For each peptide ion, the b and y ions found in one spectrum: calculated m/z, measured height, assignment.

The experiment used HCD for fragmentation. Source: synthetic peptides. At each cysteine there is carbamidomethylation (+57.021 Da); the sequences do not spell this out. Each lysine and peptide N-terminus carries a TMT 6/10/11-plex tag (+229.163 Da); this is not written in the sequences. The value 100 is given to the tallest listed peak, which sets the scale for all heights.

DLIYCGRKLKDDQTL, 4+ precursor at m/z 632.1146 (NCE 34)
345.197, 100 "b1+";
571.365, 100 "b3+";
458.281, 75 "b2+";
722.417, 50 "b12+++";
132.102, 25 "y1+";
233.150, 25 "y2+";
727.754, 25 "y14+++";
734.429, 25 "b4+";
1107.582, 25 "b7+"

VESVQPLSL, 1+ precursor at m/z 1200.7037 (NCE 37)
545.313, 100 "b3+";
772.440, 67 "b5+";
644.382, 61 "b4+";
458.281, 56 "b2+";
329.239, 32 "b1+";
429.271, 7 "y4+";
219.134, 6 "y2+";
869.493, 4 "b6+";
982.577, 4 "b7+";
332.218, 2 "y3+";
1069.609, 2 "b8+"

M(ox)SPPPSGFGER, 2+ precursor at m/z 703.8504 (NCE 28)
175.119, 100 "y1+";
464.238, 91 "b2+";
943.463, 83 "y9+";
377.206, 79 "b1+";
658.343, 75 "b4+";
1030.495, 44 "y10+";
846.410, 16 "y8+";
1046.518, 8 "b8+";
472.235, 7 "y9++";
749.358, 7 "y7+";
842.428, 7 "b6+";
899.449, 7 "b7+";
361.183, 6 "y3+";
565.273, 6 "y5+"

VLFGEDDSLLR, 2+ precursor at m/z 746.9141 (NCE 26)
488.319, 100 "y4+";
1005.509, 67 "b7+";
603.346, 59 "y5+";
329.239, 56 "b1+";
890.482, 43 "b6+";
175.119, 36 "y1+";
442.323, 34 "b2+";
1164.589, 34 "y10+";
1051.505, 25 "y9+";
589.391, 21 "b3+";
904.437, 18 "y8+";
718.373, 16 "y6+";
1318.709, 15 "b10+";
775.455, 14 "b5+";
1205.625, 13 "b9+";
1092.541, 8 "b8+";
646.413, 4 "b4+";
288.203, 3 "y2+";
847.416, 3 "y7+";
401.287, 2 "y3+"